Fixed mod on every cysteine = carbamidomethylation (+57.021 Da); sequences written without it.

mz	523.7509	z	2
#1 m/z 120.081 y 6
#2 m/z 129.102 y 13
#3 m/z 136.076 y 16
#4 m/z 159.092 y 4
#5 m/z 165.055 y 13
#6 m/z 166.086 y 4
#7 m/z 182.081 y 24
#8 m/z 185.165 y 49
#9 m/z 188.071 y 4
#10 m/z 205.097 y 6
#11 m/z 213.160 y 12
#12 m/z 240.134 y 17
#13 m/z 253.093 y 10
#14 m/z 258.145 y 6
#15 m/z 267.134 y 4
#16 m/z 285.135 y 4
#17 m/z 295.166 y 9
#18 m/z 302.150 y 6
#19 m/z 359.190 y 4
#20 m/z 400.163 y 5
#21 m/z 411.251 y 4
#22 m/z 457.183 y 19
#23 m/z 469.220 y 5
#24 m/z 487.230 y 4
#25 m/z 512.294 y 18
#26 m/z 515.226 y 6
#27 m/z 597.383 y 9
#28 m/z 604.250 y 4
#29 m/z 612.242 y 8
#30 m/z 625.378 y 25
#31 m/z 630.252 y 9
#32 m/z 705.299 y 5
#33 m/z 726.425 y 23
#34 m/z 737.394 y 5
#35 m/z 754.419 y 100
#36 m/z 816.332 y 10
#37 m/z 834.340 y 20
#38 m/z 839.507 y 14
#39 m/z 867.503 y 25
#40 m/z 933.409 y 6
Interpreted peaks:
205.097 y1 +W
457.183 y3 +HD
604.250 y4 +F
705.299 y5 +T
834.340 y6 +E
933.409 y7 +V
213.160 b2 +LV
816.332 y6-H2O
185.165 a2
400.163 FHD internal
515.226 ETFH internal
120.081 immonium F
159.092 immonium W
Ranking:
- LVETFHDW (confident)
Modified residues: none; Molecular formula: C50H67N11O14; Order not fixed by the main ion series: H6-D7

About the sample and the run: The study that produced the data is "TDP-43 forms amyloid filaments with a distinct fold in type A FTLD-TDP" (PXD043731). The biological material was derived from Homo sapiens. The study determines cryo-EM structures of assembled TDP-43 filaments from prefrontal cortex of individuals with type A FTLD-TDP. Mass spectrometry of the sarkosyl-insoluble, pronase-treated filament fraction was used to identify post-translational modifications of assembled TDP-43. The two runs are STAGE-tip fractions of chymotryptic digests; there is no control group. The digestion used chymotrypsin. Mass spectrometer: Orbitrap Eclipse. Fragmentation method: HCD.